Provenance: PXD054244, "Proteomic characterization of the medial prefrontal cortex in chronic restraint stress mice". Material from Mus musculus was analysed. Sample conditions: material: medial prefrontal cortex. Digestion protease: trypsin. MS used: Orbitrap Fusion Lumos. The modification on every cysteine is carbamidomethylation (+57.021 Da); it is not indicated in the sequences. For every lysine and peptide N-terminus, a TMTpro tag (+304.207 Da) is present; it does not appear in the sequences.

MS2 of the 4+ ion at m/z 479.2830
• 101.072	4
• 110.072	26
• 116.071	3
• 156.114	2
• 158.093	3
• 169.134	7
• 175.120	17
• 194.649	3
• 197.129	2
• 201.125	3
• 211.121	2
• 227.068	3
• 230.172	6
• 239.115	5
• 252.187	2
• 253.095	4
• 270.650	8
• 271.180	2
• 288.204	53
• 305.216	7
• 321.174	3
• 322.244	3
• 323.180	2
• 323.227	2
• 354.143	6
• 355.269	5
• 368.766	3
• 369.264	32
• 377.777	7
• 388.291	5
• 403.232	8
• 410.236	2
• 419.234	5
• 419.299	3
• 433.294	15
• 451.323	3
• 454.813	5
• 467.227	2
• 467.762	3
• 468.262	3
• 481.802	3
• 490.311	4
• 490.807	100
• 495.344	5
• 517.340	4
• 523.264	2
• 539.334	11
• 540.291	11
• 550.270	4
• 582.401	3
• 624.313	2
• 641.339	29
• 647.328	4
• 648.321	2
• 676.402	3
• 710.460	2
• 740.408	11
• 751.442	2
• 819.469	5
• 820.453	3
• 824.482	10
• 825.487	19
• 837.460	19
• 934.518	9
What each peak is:
y1 +R	175.120
y2 +L	288.204
y3 +D	403.232
y4 +H	540.291
y4^2	270.650
y5 +T	641.339
y5^2	321.174
y6 +V	740.408
y7 +P	837.460
y7^2	419.234
y8 +P	934.518
y8^2	467.762
b1^2 +K	369.264
b2^2 +Q	433.294
b3^2 +D	490.807
b4^2 +P	539.334
y1-17	158.093
y2-17	271.180
y4-17	523.264
y5-17	624.313
b3-18^2	481.802
PV-28 internal	169.134
PV internal	197.129
VT internal	201.125
TH-28 internal	211.121
TH internal	239.115
HD internal	253.095
THD internal	354.143
THDL internal	467.227
imm. Q	101.072
imm. H	110.072
whole tag	305.216
y8^2 13C	468.262
Peptide: KQDPPVTHDLR (firm)
Share of listed intensity explained: 76%
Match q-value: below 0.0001
Stretches of unproven order: none